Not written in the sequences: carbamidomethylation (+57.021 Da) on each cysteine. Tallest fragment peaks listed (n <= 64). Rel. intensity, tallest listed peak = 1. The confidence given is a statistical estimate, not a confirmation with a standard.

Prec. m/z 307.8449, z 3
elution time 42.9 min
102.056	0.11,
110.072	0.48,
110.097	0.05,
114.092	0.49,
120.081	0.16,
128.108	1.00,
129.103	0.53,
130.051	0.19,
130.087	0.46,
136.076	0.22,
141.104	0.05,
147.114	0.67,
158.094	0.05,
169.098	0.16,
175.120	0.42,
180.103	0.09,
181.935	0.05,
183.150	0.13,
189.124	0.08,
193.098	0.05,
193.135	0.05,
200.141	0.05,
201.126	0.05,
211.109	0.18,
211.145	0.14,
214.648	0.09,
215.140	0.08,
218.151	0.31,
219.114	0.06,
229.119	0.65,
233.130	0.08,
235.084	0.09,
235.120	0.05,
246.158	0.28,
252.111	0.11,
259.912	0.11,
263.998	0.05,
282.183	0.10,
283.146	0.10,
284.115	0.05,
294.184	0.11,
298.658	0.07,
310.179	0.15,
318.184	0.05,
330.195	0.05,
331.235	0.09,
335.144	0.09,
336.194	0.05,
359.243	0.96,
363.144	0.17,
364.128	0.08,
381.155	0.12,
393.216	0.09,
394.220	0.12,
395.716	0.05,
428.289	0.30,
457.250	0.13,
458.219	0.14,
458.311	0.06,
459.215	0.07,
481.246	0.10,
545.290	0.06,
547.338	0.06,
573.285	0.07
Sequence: LENHPLAK
Estimated confidence: 98%
Modified residues: none
Elemental formula: C41H68N12O12
Precursor error: +5.3 ppm
Backbone bonds with an ion: 4 of 7
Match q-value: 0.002
Measured neutral mass: 920.513 Da
Order not fixed by the main ion series: L1-H4
Ion assignments:
* 102.056 = imm E
* 110.072 = imm H
* 129.103 = y1-H2O
* 130.087 = y1-NH3
* 147.114 = y1
* 200.141 = y2-H2O
* 201.126 = y2-NH3
* 214.648 = y4²⁺
* 215.140 = a2
* 218.151 = y2
* 282.183 = internal-PLA
* 331.235 = y3
* 363.144 = internal-ENH-H2O
* 381.155 = internal-ENH
* 395.716 = y7-H2O²⁺
* 428.289 = y4
* 573.285 = b5-H2O

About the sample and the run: The material is from Bombyx mori. Experimental condition: material: whole animal; time: egg, freshly laid (white); stage: egg. Proteolysis: trypsin. Acquisition details: instrument Orbitrap Exploris 480, fragmentation HCD.